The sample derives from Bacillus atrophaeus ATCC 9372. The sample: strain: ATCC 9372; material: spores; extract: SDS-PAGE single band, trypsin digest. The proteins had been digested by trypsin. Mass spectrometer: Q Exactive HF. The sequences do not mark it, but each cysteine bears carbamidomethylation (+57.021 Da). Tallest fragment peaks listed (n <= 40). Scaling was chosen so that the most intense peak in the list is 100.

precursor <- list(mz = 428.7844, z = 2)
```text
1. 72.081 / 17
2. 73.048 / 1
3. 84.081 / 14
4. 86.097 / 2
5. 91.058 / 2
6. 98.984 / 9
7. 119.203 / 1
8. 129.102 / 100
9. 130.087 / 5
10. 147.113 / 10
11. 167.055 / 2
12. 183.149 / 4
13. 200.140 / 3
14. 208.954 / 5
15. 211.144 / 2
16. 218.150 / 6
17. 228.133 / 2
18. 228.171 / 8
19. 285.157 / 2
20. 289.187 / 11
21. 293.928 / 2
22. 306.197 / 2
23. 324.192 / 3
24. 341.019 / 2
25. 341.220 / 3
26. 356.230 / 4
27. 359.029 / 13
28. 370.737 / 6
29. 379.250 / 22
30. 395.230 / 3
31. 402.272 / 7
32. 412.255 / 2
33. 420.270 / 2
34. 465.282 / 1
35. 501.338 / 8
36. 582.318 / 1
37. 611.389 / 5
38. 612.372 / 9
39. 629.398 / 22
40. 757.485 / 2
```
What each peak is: y1+ +K = 147.113 | y2+ +A = 218.150 | y3+ +A = 289.187 | y4+ +I = 402.272 | y5+ +V = 501.338 | y6+ +Q = 629.398 | y7++ +K = 379.250 | b2+ +VK = 228.171 | b3+ +Q = 356.230 | y1-H2O+ = 129.102 | y1-NH3+ = 130.087 | y2-H2O+ = 200.140 | y6-NH3+ = 612.372 | y7-NH3++ = 370.737 | b2-NH3+ = 211.144 | precursor-NH3++ = 420.270 | QV internal = 228.133 | QVI internal = 341.220 | QVIA internal = 412.255 | imm V = 72.081 | imm K-NH3 = 84.081 | imm L/I = 86.097
Proposed sequence: VKQVIAAK
Estimated probability: 99%
Other contenders: -
Modified residues: none; Share of listed intensity explained: 81%; Bonds covered: 7 of 7; Taxon: Bacillus atrophaeus; Measured neutral mass: 855.554 Da